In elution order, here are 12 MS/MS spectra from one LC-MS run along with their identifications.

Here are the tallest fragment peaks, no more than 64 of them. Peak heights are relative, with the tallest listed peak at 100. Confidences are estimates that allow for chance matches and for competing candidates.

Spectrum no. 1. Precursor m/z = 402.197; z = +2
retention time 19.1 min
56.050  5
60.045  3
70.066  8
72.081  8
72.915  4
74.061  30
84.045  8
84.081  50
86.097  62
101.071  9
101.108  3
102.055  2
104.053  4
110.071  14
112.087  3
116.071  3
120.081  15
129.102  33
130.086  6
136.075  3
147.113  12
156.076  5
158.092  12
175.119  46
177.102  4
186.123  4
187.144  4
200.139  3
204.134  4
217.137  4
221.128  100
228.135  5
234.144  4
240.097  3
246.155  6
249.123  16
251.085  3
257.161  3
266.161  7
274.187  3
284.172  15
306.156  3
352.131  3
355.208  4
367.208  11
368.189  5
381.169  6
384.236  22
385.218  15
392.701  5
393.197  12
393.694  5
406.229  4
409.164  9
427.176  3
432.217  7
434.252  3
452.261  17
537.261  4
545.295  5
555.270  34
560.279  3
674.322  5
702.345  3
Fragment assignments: immonium P (70.07), a1 (74.06), immonium K-NH3 (84.08), immonium K (101.11), immonium H (110.07), immonium F (120.08), y1-H2O (129.10), y1-NH3 (130.09), y1 (147.11), a2 (221.13), b2 (249.12), y2-H2O (266.16), y2 (284.17), internal-PAH (306.16), b3 (352.13), y3 (355.21), internal-CPAH (409.16), y4-H2O (434.25), y4 (452.26), y5 (555.27), y6 (702.35)
Proposed peptide: TFCPAHK - almost certain, 99%
Modified residues: none
Elemental formula: C36H54N10O9S
Calculated mass: 802.3796 Da
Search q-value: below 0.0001
Taxon: Homo sapiens
Precursor neutral mass: 802.379 Da
Order taken from the database: none

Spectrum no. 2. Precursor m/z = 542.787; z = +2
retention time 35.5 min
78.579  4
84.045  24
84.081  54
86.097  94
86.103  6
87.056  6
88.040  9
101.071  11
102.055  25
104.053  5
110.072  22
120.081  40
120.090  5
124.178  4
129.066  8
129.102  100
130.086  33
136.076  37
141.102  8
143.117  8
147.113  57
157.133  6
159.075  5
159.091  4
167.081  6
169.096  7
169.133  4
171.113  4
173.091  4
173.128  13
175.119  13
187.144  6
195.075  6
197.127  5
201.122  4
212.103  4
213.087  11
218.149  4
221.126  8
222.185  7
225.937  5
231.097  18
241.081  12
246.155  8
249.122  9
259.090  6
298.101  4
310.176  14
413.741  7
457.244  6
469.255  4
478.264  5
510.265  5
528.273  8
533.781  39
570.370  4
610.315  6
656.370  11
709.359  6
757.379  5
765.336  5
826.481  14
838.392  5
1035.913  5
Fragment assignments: immonium E-H2O (84.05), immonium K-NH3 (84.08), immonium L/I (86.10), a1 (102.06), immonium F (120.08), y1-H2O (129.10), y1-NH3 (130.09), immonium Y (136.08), internal-GL-CO (143.12), y1 (147.11), internal-GL (171.11), a2 (231.10), b2-H2O (241.08), b2 (259.09), b3-H2O (298.10), y2 (310.18), y7^2+ (413.74), y3 (457.24), y8-H2O^2+ (469.26), y8^2+ (478.26), y4-H2O (510.27), y4 (528.27), precursor-H2O^2+ (533.78), b6-H2O (610.32), y5 (656.37), b7-H2O (757.38), y7 (826.48)
Proposed peptide: EEGLKAFYK - almost certain, 99%
Modified residues: none
Elemental formula: C51H77N11O15
Calculated mass: 1083.5601 Da
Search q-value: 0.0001
Taxon: Homo sapiens
Precursor neutral mass: 1083.559 Da
Order taken from the database: G3-L4

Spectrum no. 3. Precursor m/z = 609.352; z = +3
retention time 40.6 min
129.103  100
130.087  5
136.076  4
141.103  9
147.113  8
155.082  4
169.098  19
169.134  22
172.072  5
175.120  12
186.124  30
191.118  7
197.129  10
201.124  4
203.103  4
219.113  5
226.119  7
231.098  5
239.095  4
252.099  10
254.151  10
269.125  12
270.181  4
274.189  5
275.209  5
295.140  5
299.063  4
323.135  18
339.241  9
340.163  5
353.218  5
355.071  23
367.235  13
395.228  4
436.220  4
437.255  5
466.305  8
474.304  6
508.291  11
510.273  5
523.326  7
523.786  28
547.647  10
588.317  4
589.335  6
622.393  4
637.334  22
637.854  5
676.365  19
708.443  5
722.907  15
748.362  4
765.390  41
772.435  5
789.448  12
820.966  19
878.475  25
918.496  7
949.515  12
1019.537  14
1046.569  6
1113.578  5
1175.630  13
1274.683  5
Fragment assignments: y1-H2O (129.10), y1-NH3 (130.09), y1 (147.11), b2-NH3 (169.10), b2 (186.12), internal-PVG (254.15), internal-VGL (270.18), y2 (275.21), internal-PVGL (367.24), y7^2+ (395.23), internal-PVGLV (466.31), y4 (474.30), y9^2+ (510.27), internal-PVGLVG (523.33), y16^3+ (547.65), y11^2+ (588.32), y5 (589.34), y12^2+ (637.85), y6 (676.37), b8 (708.44), y14^2+ (722.91), y15^2+ (772.44), y7 (789.45), y16^2+ (820.97), y8 (918.50), y9 (1019.54), y11 (1175.63)
Proposed peptide: GKPVGLVGVTELSDAQKK - almost certain, 99%
Modified residues: none
Elemental formula: C80H140N22O26
Calculated mass: 1825.0309 Da
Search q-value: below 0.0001
Taxon: Homo sapiens
Precursor neutral mass: 1825.034 Da
Order taken from the database: G1-K2, G5-L6, A15-Q16
Looks chimeric with: NGPALQEAYVR, charge 2, m/z 609.32; its peaks: b2 (172.07), y1 (175.12), b3 (269.13), y2 (274.19), b4 (340.16), y3 (437.26), y4 (508.29), y5 (637.33), y6 (765.39), y7 (878.48), y8 (949.52), y9 (1046.57)

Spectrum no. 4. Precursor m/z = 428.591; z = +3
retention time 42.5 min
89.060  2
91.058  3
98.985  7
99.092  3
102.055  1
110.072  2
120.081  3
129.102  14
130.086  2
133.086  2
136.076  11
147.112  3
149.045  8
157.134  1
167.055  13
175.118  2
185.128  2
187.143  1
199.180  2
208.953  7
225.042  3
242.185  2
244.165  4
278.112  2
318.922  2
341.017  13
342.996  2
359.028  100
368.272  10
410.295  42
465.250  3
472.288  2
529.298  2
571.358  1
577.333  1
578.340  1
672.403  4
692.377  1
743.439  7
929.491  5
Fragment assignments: immonium E (102.06), y1-H2O (129.10), y1-NH3 (130.09), y1 (147.11), y3^2+ (187.14), a2 (199.18), y2-H2O (242.19), y4^2+ (244.17), y8^2+ (465.25), y9^2+ (529.30), y8 (929.49)
Proposed peptide: ILKPTDENLLK - highly likely, 90%
Modified residues: none
Elemental formula: C58H102N14O18
Calculated mass: 1282.7497 Da
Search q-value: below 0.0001
Taxon: Homo sapiens
Precursor neutral mass: 1282.751 Da
Order taken from the database: P4-E7

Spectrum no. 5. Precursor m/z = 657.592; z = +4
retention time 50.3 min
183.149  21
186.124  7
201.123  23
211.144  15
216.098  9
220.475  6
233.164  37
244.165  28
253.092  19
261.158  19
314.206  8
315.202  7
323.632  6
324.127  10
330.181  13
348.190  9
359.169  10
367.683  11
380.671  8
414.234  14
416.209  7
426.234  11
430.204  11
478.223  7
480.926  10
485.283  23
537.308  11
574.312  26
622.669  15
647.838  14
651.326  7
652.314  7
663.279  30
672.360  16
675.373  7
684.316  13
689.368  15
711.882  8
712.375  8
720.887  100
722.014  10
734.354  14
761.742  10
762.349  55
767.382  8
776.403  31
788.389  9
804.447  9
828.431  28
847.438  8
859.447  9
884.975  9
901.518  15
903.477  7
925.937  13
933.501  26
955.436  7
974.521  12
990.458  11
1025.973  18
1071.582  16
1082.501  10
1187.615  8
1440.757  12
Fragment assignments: internal-PL-CO (183.15), internal-LS (201.12), internal-PL (211.14), a3 (216.10), b7-NH3^2+ (323.63), internal-GEH (324.13), internal-PLSQ (426.23), b9^2+ (430.20), y12^3+ (480.93), y16^3+ (622.67), b7 (663.28), y11^2+ (672.36), y12-H2O^2+ (711.88), y12-NH3^2+ (712.38), y12^2+ (720.89), a8 (734.35), b8 (762.35), y13-NH3^2+ (776.40), y14^2+ (828.43), y15^2+ (884.98), b18-NH3^2+ (925.94), y16^2+ (933.50), y17-NH3^2+ (974.52), y12 (1440.76)
Proposed peptide: GGEHGPQVPLSQPPEDELDRLTKK - highly likely, 90%
Modified residues: none
Elemental formula: C113H183N33O39
Calculated mass: 2626.3351 Da
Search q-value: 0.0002
Taxon: Homo sapiens
Precursor neutral mass: 2626.339 Da
Order taken from the database: G1-Q7, S11-Q12, P14-K24

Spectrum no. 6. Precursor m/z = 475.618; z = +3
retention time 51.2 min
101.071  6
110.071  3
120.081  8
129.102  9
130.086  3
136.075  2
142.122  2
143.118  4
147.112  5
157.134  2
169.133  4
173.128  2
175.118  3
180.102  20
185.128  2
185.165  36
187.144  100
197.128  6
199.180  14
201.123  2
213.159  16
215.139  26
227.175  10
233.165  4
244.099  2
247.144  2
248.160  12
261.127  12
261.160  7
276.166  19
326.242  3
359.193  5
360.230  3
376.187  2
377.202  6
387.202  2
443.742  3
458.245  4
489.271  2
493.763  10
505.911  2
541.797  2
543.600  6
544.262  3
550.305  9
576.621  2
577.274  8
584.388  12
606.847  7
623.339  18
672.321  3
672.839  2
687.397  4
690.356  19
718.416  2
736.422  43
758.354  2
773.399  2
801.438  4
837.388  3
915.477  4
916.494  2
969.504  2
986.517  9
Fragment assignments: y1-H2O (129.10), y1-NH3 (130.09), y1 (147.11), a2 (185.17), b2 (213.16), b3 (326.24), y8^2+ (458.25), y9^2+ (493.76), y10-NH3^2+ (541.80), y10^2+ (550.31), y5 (584.39), y11^2+ (606.85), y6 (687.40), y7 (801.44), y8 (915.48), y9 (986.52)
Proposed peptide: LVILANNCPALRK - almost certain, 99%
Modified residues: none
Elemental formula: C63H113N19O16S
Calculated mass: 1423.8333 Da
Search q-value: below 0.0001
Taxon: Homo sapiens
Precursor neutral mass: 1423.832 Da
Order taken from the database: L1-V2, P9-R12

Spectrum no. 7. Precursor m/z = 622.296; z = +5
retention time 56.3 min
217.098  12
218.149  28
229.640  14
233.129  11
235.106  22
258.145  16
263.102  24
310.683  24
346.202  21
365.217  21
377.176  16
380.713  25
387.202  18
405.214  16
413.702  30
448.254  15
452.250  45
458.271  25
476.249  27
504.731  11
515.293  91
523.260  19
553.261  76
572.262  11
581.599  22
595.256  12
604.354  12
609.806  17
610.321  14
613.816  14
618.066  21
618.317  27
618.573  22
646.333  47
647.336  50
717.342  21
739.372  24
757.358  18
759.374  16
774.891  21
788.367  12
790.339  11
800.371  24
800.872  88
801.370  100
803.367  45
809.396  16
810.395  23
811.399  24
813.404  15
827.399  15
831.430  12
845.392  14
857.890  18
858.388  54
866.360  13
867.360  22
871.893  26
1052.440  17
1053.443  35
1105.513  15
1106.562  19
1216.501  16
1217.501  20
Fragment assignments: y8^2+ (504.73), y4 (523.26), y9^2+ (553.26), b14^3+ (581.60), y10^2+ (609.81), y6 (717.34), b6 (790.34), y13-H2O^2+ (800.37), y13-NH3^2+ (800.87), y13-NH3^2+ iso1 (801.37), b13^2+ (803.37), y7-H2O (827.40), y7 (845.39), b14^2+ (871.89), y9 (1105.51)
Proposed peptide: FENRDQYSHLLSDHFLPYQGHNSFR - highly likely, 90%
Modified residues: none
Elemental formula: C140H195N41O41
Calculated mass: 3106.4434 Da
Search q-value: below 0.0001
Taxon: Homo sapiens
Precursor neutral mass: 3106.444 Da
Order taken from the database: F1-Q6, Y7-D13, G20-H21, N22-R25
Looks chimeric with: FDSSDRSAWYMGPVSR, charge 3, m/z 620.95; its peaks: b2 (263.10), y4 (458.27), y5 (515.29), y6 (646.33), y7 (809.40), b8 (866.36), b9 (1052.44)

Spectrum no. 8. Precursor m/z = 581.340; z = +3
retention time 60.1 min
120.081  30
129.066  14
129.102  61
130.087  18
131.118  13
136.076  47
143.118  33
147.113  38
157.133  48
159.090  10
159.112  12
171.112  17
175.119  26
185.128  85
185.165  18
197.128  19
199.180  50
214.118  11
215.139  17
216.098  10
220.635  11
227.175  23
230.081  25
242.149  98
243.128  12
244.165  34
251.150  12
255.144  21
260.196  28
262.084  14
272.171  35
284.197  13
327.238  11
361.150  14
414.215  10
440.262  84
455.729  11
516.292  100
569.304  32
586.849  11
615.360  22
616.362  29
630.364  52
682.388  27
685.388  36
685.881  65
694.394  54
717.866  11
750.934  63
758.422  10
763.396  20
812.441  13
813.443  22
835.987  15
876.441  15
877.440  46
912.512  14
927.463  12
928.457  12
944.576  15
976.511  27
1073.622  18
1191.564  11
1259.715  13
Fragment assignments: b2 (129.07), y1-H2O (129.10), y1-NH3 (130.09), y1 (147.11), b3 (242.15), y2 (260.20), internal-GLL (284.20), y10^2+ (586.85), y11^2+ (630.36), y12-H2O^2+ (685.39), y12-NH3^2+ (685.88), y12^2+ (694.39), y13^2+ (750.93), y15^2+ (835.99), y8 (944.58), y9 (1073.62), y11 (1259.72)
Proposed peptide: AGLLQSVEAEKDKILK - almost certain, 99%
Modified residues: none
Elemental formula: C77H136N20O25
Calculated mass: 1740.9985 Da
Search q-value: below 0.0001
Taxon: Homo sapiens
Precursor neutral mass: 1740.998 Da
Order taken from the database: A9-I14
Looks chimeric with: IHYLDTTTLIEPAPR, charge 3, m/z 580.65; its peaks: y1 (175.12), b2 (251.15), y2 (272.17), b3 (414.22), y4 (440.26), y5 (569.30), y6 (682.39)

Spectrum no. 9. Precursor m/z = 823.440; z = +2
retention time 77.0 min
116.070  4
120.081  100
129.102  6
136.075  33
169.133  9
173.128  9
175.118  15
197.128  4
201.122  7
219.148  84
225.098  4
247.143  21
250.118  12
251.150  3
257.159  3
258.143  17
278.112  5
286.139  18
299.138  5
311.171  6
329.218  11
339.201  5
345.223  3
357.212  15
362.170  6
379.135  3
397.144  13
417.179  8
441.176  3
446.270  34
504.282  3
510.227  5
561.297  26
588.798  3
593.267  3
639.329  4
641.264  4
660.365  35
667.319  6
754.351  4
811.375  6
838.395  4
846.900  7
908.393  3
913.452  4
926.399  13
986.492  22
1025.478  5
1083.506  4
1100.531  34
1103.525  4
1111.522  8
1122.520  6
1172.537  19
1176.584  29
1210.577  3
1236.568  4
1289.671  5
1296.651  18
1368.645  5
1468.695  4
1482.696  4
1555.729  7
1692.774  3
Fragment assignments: immonium F (120.08), y1-H2O (129.10), a2 (173.13), b2 (201.12), b3 (258.14), a4 (329.22), b4-H2O (339.20), b4 (357.21), y11^2+ (588.80), y11 (1176.58), y12 (1289.67)
Proposed peptide: SLGVLPFTLNSGSPEK - highly likely, 90%
Modified residues: none
Elemental formula: C74H120N18O24
Calculated mass: 1644.8723 Da
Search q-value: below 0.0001
Taxon: Homo sapiens
Precursor neutral mass: 1644.865 Da
Order taken from the database: S1-L2, P6-K16
Looks chimeric with: FVDGLMIHSGDPVNYYVDTAVR, charge 3, m/z 823.40; its peaks: y1 (175.12), b2 (247.14), y3 (345.22), b3 (362.17), y4 (446.27), y5 (561.30), y6 (660.37), b8 (913.45), y8 (986.49), y9 (1100.53), b11 (1172.54), y11 (1296.65), y13 (1468.70), b14 (1482.70), y14 (1555.73)

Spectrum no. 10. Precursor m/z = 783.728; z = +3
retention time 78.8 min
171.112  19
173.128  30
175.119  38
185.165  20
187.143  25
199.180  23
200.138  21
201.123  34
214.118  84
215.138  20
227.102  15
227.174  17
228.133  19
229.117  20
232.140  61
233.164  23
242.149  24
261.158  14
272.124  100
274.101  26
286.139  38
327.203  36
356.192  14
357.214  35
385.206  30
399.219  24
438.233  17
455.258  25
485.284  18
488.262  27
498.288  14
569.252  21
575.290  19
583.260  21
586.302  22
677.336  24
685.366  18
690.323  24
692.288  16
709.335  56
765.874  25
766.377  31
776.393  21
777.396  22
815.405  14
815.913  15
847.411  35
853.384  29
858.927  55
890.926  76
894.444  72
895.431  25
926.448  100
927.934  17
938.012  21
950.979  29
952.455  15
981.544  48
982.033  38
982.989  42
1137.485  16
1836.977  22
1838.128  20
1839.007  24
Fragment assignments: y1 (175.12), y2 (232.14), b3 (272.12), internal-GDL (286.14), a4 (357.21), b4 (385.21), internal-GDLL (399.22), b5 (498.29), y12-CH4SO^2+ (677.34), y12^2+ (709.34), y13^2+ (765.87), y13^2+ iso1 (766.38), y14^2+ (847.41), y15-CH4SO^2+ (858.93), y15^2+ (890.93), y16-CH4SO^2+ (894.44), y16^2+ (926.45), y17^2+ (982.99)
Proposed peptide: VGDLLASYIPEDEALM(ox)LRDGR - highly likely, 90%
Modified residues: oxidation on M16
Elemental formula: C101H165N27O35S
Calculated mass: 2348.1682 Da
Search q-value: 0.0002
Taxon: Homo sapiens
Precursor neutral mass: 2348.162 Da
Order taken from the database: V1-D3, P10-D19

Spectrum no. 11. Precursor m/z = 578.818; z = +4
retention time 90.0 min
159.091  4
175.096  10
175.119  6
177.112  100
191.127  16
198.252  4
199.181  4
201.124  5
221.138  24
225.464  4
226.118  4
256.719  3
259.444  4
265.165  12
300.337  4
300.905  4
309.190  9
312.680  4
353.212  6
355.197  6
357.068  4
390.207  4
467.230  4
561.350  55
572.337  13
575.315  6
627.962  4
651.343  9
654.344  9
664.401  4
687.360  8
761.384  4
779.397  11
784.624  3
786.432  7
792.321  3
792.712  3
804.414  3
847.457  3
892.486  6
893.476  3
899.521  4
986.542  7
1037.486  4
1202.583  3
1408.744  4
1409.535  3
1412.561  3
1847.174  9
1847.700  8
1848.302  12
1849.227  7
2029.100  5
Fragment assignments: a2 (201.12), internal-PEK (355.20), b7^2+ (390.21), b4 (467.23), y5 (572.34), y10^2+ (575.32), b6 (651.34), y12^2+ (654.34), y6 (687.36), b7-H2O (761.38), b7 (779.40), y7 (786.43), b8 (892.49), y8 (899.52), y9 (986.54)
Proposed peptide: DIHTLAQLISAYSLVDPEKAK - almost certain, 99%
Modified residues: none
Elemental formula: C104H170N26O33
Calculated mass: 2311.2424 Da
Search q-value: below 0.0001
Taxon: Homo sapiens
Precursor neutral mass: 2311.243 Da
Order taken from the database: D1-T4, L5-A6, S10-A11, P17-K21

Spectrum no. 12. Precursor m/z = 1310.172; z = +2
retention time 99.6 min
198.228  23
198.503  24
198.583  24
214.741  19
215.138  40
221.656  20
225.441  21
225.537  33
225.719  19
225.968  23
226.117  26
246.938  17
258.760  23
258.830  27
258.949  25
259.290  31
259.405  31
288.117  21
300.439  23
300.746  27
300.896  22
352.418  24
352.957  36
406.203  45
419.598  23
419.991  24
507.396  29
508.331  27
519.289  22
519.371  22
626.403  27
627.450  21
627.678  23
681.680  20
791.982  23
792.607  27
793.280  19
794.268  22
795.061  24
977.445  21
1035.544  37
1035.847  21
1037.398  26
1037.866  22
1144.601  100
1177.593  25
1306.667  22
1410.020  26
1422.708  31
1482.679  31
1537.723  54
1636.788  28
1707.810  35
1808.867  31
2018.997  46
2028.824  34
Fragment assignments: b2 (215.14), internal-ADT (288.12), y4 (406.20), y5 (519.29), y12 (1144.60), y14 (1422.71), y15 (1537.72), y16 (1636.79), y17 (1707.81), y18 (1808.87), y20 (2019.00)
Proposed peptide: TLVADTPLTAVDFMPDGATLAIGSSR - highly likely, 90%
Modified residues: none
Elemental formula: C114H187N29O39S
Calculated mass: 2618.3262 Da
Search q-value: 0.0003
Taxon: Homo sapiens
Precursor neutral mass: 2618.329 Da
Order taken from the database: T1-L2, V3-T6, P7-L8, F13-M14, P15-A21, G23-R26

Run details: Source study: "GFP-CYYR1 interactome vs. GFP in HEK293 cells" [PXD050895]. The origin of the sample is Homo sapiens. Conditions of this sample: strain: HEK293; material: cell lysate; extract: GFP-Trap affinity pull-down. For digestion, trypsin was used. Instrument: Q Exactive HF-X, HCD.